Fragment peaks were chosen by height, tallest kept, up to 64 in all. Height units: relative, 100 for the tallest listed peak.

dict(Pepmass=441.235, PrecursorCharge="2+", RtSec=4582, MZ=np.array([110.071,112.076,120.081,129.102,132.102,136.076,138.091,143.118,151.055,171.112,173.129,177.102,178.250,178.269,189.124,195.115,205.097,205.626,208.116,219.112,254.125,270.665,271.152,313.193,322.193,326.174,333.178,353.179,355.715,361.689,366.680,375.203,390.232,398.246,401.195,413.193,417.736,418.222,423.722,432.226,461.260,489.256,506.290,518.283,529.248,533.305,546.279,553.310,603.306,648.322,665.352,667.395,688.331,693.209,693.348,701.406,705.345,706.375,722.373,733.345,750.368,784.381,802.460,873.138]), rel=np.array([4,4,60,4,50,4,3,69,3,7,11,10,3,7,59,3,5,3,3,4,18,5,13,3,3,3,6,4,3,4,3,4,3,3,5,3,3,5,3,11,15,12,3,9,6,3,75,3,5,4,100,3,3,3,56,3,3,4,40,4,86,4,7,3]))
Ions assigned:
132.102 → y1
189.124 → y2
271.152 → b2
418.222 → b3
489.256 → b4
546.279 → b5
693.348 → b6
750.368 → b7
171.112 → y2-H2O
375.203 → y4-H2O
254.125 → b2-NH3
401.195 → b3-NH3
529.248 → b5-NH3
733.345 → b7-NH3
366.680 → b7-H2O^2+
461.260 → a4
518.283 → a5
665.352 → a6
722.373 → a7
432.226 → precursor-H2O^2+
177.102 → GF-CO internal
205.097 → GF internal
219.112 → FA internal
120.081 → imm(F)
Best hit: NRFAGFGI
Confidence in the match: 99%
Bond coverage: 6 of 7; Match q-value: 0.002; Protein match: Mitochondrial outer membrane protein SLC25A46 (SLC25A46, Q96AG3); Location: 98-105; Precursor neutral mass: 880.455 Da; Order taken from the database: N1-R2

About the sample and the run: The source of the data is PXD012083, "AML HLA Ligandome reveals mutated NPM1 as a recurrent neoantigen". Source organism: Homo sapiens. The sample: clinical group: acute myeloid leukemia; extract: HLA-bound peptides (immunoprecipitation). Was there a digestion step? No, the peptides were measured without protease treatment. The experiment used HCD for fragmentation.